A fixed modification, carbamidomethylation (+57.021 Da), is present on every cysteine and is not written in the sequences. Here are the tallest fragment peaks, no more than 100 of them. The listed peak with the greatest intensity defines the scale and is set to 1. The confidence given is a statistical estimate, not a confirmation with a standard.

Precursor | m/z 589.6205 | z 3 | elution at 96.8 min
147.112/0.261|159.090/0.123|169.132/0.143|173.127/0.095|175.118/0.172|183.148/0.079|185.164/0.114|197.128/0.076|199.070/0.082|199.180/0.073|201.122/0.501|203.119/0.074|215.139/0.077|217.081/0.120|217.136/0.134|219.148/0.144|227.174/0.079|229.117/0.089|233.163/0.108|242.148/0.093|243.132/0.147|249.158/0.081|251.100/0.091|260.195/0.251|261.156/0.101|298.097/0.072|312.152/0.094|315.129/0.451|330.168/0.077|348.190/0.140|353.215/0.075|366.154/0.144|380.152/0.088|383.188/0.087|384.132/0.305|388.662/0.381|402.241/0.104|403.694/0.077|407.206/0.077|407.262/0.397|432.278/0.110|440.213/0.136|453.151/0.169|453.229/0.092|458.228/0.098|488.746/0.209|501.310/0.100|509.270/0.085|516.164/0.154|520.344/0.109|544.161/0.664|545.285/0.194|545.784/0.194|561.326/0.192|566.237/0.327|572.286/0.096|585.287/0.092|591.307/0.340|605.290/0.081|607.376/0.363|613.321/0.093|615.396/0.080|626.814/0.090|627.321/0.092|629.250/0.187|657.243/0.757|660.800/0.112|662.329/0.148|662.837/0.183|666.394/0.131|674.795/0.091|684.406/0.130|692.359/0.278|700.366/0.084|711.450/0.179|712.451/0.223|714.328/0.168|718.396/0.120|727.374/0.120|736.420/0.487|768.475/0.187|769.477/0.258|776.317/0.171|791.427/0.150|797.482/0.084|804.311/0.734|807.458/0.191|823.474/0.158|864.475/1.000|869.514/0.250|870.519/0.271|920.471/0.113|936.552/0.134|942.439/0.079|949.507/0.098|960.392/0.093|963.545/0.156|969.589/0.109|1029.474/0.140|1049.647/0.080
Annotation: y1 (147.112) | y2 (260.195) | int SLF (348.190) | b3 (384.132) | y3 (407.262) | a4 (516.164) | y4 (520.344) | b4 (544.161) | y5 (607.376) | a5 (629.250) | b5 (657.243) | y12++ (692.359) | y6-H2O (718.396) | y6 (736.420) | a6 (776.317) | b6 (804.311) | y7 (807.458) | y8 (864.475) | b8 (960.392) | y9 (963.545)
Possible identities:
#1 DMHCIFVGAESLFLK | probable, 90%
Modifications: only the fixed ones
Formula: C80H123N19O22S2
Share of listed intensity explained: 38%
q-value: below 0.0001

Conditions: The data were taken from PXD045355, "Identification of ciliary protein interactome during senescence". The sample was taken from Homo sapiens. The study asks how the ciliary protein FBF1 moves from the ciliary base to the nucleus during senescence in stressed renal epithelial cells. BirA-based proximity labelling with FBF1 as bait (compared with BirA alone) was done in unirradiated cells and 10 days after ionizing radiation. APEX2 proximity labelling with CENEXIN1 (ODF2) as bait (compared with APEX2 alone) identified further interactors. Recorded for this sample: strain: RPTEC/TERT1; material: renal proximal tubular epithelial cells; genotype: APEX2 only; extract: streptavidin enrichment of biotinylated proteins. The proteins were cleaved with trypsin. These spectra were measured on Q Exactive.